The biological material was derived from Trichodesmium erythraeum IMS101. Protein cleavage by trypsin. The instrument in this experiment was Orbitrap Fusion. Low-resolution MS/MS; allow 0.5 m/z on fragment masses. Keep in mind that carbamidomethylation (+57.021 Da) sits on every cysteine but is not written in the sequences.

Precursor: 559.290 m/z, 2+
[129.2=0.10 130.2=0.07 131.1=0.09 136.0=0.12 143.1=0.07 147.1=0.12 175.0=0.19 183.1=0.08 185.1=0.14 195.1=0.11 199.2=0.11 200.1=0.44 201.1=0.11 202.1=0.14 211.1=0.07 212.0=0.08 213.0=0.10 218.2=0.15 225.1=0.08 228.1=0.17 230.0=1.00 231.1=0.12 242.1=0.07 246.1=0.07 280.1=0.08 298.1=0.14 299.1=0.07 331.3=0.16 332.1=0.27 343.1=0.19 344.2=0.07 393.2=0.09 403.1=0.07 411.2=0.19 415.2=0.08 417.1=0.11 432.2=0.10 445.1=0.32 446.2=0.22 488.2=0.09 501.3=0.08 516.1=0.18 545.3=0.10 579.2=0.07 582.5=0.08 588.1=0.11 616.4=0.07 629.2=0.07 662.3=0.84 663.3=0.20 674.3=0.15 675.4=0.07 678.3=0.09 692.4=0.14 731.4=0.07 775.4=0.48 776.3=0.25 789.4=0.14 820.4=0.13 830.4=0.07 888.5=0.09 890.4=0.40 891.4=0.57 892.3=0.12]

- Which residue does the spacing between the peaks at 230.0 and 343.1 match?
  Gap 113.1: leucine or isoleucine (L/I), residue mass 113.1.

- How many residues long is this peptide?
  Residue count: 10.

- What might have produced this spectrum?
  DNLITDDLAK (almost certain, 99%)

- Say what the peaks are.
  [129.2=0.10[?] 130.2=0.07[?] 131.1=0.09[?] 136.0=0.12[?] 143.1=0.07[?] 147.1=0.12[y1] 175.0=0.19[?] 183.1=0.08[?] 185.1=0.14[?] 195.1=0.11[?] 199.2=0.11[?] 200.1=0.44[y2-H2O] 201.1=0.11[?] 202.1=0.14[a2] 211.1=0.07[?] 212.0=0.08[b2-H2O] 213.0=0.10[b2-NH3] 218.2=0.15[y2] 225.1=0.08[?] 228.1=0.17[?] 230.0=1.00[b2] 231.1=0.12[?] 242.1=0.07[?] 246.1=0.07[?] 280.1=0.08[?] 298.1=0.14[?] 299.1=0.07[?] 331.3=0.16[y3] 332.1=0.27[?] 343.1=0.19[b3] 344.2=0.07[?] 393.2=0.09[?] 403.1=0.07[?] 411.2=0.19[?] 415.2=0.08[?] 417.1=0.11[?] 432.2=0.10[?] 445.1=0.32[y8²⁺] 446.2=0.22[?] 488.2=0.09[?] 501.3=0.08[?] 516.1=0.18[?] 545.3=0.10[?] 579.2=0.07[?] 582.5=0.08[?] 588.1=0.11[?] 616.4=0.07[?] 629.2=0.07[?] 662.3=0.84[y6] 663.3=0.20[y6 13C] 674.3=0.15[?] 675.4=0.07[?] 678.3=0.09[?] 692.4=0.14[?] 731.4=0.07[?] 775.4=0.48[y7] 776.3=0.25[y7 13C] 789.4=0.14[?] 820.4=0.13[?] 830.4=0.07[?] 888.5=0.09[y8] 890.4=0.40[?] 891.4=0.57[?] 892.3=0.12[?]]